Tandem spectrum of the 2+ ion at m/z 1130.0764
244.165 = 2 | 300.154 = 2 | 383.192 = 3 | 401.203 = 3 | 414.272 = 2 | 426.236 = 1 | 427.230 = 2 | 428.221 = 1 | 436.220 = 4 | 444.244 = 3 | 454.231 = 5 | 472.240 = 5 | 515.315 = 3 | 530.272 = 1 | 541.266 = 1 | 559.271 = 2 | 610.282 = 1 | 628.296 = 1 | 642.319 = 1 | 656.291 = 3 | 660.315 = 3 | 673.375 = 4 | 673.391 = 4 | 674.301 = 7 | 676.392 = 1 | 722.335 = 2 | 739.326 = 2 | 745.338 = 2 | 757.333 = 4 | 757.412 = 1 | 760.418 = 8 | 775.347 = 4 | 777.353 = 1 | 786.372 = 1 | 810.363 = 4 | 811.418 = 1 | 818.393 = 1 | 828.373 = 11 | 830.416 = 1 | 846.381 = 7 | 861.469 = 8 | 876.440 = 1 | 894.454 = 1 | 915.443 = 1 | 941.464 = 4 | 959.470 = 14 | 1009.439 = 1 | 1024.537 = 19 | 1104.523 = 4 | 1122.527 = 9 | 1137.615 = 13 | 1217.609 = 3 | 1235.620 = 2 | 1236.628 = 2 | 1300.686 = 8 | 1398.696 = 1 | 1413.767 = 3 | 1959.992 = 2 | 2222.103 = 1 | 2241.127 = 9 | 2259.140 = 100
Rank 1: EGLTASDTALYIYTSGTTGLPK - confident
Modified residues: none
Formula: C100H159N23O36
Calculated mass: 2258.1318 Da
Precursor error: +2.8 ppm
Cleavages seen: 16 of 21
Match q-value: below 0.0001
Taxon: Caulobacter vibrioides
Order not fixed by the main ion series: E1-L3, G16-T17, G19-L20, P21-K22
Ion assignments:
244.165	y2
300.154	b3
383.192	b4-H2O
401.203	b4
414.272	y4
444.244	a5
454.231	b5-H2O
472.240	b5
515.315	y5
541.266	b6-H2O
559.271	b6
642.319	y12-NH3++
656.291	b7-H2O
673.391	y7
674.301	b7
757.333	b8-H2O
760.418	y8
775.347	b8
818.393	a9
828.373	b9-H2O
846.381	b9
861.469	y9
894.454	y17++
941.464	b10-H2O
959.470	b10
1024.537	y10
1104.523	b11-H2O
1122.527	b11
1137.615	y11
1217.609	b12-H2O
1235.620	b12
1236.628	b12 isotope
1300.686	y12
1398.696	b13
1413.767	y13
1959.992	y19
2259.140	precursor

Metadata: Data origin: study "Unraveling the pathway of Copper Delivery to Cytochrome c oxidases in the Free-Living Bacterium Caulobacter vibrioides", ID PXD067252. Sample organism: Caulobacter vibrioides NA1000. Washed cell pellets lysed by pressure disruption with 0.01% SDS; FASP with DTT/iodoacetamide and overnight trypsin digestion; nanoElute C18 25 cm nano-LC coupled to timsTOF Pro, DDA-PASEF, Mascot search. Sample conditions: strain: NA1000; material: whole cells. Protein cleavage by trypsin. Note that the instrument was timsTOF Pro.